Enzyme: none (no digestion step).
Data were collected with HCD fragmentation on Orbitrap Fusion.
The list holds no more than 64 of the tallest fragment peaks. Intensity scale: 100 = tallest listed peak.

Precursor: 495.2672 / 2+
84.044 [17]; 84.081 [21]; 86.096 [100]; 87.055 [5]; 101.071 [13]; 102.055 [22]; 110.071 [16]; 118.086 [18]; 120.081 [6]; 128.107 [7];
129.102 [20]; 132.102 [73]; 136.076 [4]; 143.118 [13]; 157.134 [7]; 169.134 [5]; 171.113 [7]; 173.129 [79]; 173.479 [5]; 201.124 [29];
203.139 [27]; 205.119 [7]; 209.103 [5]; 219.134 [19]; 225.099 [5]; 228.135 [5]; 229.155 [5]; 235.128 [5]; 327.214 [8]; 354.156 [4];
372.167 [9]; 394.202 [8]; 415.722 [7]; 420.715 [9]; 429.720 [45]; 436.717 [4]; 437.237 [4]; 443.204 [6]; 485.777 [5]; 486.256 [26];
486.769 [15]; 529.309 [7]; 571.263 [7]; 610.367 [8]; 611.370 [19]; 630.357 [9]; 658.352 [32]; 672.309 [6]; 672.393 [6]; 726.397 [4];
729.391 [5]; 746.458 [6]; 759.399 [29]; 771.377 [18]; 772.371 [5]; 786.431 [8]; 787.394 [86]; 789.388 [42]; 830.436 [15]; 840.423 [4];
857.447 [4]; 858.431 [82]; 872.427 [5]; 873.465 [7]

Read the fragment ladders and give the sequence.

The precursor at m/z 495.2672, charge 2+, has a neutral mass of 988.520 Da.

Reading the b ions from the N-terminus, with a proton (1.007) as the start:
b2 171.113: +170.106 = maybe A + V, or G + L/I; order not shown
b3 327.214: +156.101 = R
b5 529.309: +202.095 = maybe A + M, or C + V, or T + T; order not shown
b6 658.352: +129.043 = E
b7 787.394: +129.042 = E
b8 858.431: +71.037 = A
Going from the last b ion to the whole peptide (MH+ minus water): 113.09 = L/I

Together the steps give (170.106 Da)R(202.095 Da)EEAL, with each open stretch written as its mass. Leu and Ile weigh the same, so both are written L.

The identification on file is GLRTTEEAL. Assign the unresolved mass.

GL weighs 170.106, for the gap of 170.106.
TT weighs 202.095, for the gap of 202.095.
Whole peptide: calculated 988.519 Da, measured 988.520.

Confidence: 99%
Peak labels: 84.04 is imm E-H2O, 86.10 is imm L/I, 102.06 is imm E, 132.10 is y1, 143.12 is a2, 171.11 is b2, 203.14 is y2, 327.21 is b3, 394.20 is b7^2, 420.72 is b8-H2O^2, 429.72 is b8^2, 486.26 is precursor-H2O^2, 529.31 is b5, 630.36 is a6, 658.35 is b6, 759.40 is a7, 787.39 is b7, 830.44 is a8, 840.42 is b8-H2O, 858.43 is b8